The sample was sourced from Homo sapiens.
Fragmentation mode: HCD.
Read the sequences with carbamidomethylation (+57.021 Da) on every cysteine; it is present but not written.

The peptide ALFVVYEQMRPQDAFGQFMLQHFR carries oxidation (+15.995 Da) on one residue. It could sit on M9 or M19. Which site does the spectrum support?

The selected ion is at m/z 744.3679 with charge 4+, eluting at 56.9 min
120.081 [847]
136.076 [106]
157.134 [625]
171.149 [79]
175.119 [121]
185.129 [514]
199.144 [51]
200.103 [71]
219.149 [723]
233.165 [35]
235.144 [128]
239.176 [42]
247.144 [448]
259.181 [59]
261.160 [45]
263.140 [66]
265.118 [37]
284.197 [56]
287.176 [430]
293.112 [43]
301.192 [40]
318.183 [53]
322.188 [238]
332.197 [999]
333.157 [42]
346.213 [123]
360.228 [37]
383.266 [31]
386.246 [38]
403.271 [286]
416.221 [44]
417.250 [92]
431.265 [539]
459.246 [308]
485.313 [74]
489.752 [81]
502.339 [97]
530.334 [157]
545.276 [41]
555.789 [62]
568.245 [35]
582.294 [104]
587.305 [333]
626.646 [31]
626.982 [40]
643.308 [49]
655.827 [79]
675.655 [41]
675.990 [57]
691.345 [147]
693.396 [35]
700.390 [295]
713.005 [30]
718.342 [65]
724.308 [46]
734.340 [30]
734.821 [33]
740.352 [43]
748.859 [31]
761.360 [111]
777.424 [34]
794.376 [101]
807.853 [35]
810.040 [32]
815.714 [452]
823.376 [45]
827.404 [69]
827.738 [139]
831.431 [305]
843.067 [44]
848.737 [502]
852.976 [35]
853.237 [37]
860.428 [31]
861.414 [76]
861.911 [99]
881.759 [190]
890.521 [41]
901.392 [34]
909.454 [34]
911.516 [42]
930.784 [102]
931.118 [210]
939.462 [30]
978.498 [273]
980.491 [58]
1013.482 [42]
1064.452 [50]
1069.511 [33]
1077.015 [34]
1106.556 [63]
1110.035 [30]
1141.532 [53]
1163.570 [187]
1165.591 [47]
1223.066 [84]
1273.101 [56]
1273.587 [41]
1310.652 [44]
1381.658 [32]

The ion evidence from y6 at 831.431, y7 at 978.498 and y9 at 1163.570 matches a modified M9 and not a modification on M19. The site is M9: ALFVVYEQM[Oxidation]RPQDAFGQFMLQHFR.

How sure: near certain, 99%
Fragment assignments:
immonium F: 120.081
immonium Y: 136.076
a2: 157.134
internal VV-CO: 171.149
y1: 175.119
b2: 185.129
internal VV: 199.144
internal FV-CO: 219.149
internal LF-CO: 233.165
internal VY-CO: 235.144
internal FV: 247.144
internal LF: 261.160
internal VY: 263.140
internal YE-CO: 265.118
internal YE: 293.112
y2: 322.188
b3: 332.197
internal FGQ: 333.157
internal FVV: 346.213
internal LFV: 360.228
a4: 403.271
y6 2+: 416.221
b4: 431.265
y3: 459.246
y7 2+: 489.752
a5: 502.339
b5: 530.334
y9 2+: 582.294
y4: 587.305
y15 3+: 626.646
y15 3+ 13C: 626.982
y10 2+: 655.827
y16 3+: 675.655
y16 3+ 13C: 675.990
y11 2+: 691.345
b6: 693.396
y5: 700.390
y17 3+: 718.342
y12-NH3 2+: 740.352
y12 2+: 748.859
y18 3+: 761.360
y19 3+: 815.714
y6: 831.431
y20 3+: 848.737
y14 2+: 861.414
y14 2+ 13C: 861.911
y21 3+: 881.759
y22 3+: 930.784
y22 3+ 13C: 931.118
y15 2+: 939.462
y7: 978.498
y17 2+: 1077.015
y8: 1106.556
y18 2+: 1141.532
y9: 1163.570
y19 2+: 1223.066
y10: 1310.652